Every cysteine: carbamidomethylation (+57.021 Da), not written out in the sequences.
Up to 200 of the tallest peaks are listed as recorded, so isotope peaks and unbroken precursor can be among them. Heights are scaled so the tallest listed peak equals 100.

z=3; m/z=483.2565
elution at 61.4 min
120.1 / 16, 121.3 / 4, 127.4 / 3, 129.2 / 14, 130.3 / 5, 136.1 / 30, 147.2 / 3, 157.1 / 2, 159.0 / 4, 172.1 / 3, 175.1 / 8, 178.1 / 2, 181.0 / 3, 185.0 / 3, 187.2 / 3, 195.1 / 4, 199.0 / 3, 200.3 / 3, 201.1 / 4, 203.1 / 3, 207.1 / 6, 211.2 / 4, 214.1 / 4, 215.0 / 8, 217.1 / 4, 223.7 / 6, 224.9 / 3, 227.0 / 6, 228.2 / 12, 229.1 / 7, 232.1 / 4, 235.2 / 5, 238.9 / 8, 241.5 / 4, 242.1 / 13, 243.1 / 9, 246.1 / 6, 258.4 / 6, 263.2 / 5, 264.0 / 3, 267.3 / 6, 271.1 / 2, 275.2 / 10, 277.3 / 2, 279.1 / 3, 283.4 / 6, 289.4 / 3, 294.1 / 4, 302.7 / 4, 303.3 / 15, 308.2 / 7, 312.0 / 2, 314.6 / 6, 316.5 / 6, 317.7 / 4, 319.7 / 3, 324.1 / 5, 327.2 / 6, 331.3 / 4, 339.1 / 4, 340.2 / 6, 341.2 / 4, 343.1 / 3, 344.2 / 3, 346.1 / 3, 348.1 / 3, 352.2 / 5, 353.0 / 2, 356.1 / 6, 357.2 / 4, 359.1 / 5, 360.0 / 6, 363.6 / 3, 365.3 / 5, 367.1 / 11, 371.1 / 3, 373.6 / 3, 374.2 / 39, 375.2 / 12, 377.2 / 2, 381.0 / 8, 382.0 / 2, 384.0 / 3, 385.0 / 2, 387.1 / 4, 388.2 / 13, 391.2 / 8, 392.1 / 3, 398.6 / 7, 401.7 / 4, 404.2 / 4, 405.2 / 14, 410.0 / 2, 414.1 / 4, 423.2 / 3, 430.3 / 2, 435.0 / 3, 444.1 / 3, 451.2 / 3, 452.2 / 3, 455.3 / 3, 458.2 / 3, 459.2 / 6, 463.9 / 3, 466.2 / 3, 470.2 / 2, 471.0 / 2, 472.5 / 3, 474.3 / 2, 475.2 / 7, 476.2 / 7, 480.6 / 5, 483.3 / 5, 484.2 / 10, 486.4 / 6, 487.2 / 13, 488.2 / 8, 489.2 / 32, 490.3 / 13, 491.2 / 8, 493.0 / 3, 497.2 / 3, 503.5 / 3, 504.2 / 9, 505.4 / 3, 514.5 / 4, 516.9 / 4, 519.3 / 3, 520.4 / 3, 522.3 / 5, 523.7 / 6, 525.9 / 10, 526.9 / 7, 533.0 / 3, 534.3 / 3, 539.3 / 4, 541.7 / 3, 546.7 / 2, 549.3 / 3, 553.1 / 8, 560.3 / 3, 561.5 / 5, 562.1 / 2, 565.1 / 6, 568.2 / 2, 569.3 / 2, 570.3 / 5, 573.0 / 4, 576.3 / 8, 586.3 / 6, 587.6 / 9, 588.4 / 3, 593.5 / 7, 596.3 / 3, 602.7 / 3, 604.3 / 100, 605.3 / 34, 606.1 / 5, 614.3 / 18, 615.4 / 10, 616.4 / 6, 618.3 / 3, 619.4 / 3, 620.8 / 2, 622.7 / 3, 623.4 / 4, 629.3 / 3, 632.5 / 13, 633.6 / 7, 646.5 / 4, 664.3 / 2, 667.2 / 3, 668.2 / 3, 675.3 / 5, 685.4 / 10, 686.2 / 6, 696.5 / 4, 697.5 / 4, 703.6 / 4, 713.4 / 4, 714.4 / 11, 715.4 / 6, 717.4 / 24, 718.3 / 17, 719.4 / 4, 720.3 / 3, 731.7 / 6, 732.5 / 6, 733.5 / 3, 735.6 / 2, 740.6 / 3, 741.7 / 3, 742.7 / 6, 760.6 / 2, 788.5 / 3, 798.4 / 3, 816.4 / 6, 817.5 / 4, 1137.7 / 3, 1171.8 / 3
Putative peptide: QIYVQVIDDAAGR
ID confidence: very strong, 99%
Mods: none
Chemical formula: C63H102N18O21
Calculated monoisotopic mass: 1446.7467 Da
Precursor error: +0.7 ppm
Intensity explained: 34%
Bond coverage: 10 of 12
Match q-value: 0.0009
Neutral mass: 1446.748 Da
Residues whose order the peaks leave open: Q1-I2, A11-G12
Annotated peaks: {"136.1": "Imm-Y", "175.1": "y1", "215.0": "y2-NH3", "242.1": "b2", "303.3": "y3", "374.2": "y4", "375.2": "y4+i", "388.2": "b3-NH3", "405.2": "b3", "487.2": "b4-NH3", "489.2": "y5", "490.3": "y5+i", "504.2": "b4", "505.4": "b4+i", "604.3": "y6", "605.3": "y6+i", "614.3": "b5-H2O", "632.5": "b5", "633.6": "b5+i", "717.4": "y7"}

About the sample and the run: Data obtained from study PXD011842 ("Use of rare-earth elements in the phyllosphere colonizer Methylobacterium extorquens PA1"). Sample origin: Methylorubrum extorquens PA1. Recorded for this sample: strain: PA1; material: bacterial cells. Proteins were proteolysed with trypsin. MS/MS on Orbitrap Fusion, fragmentation by HCD. Expect fragment mass errors of up to 0.5 m/z.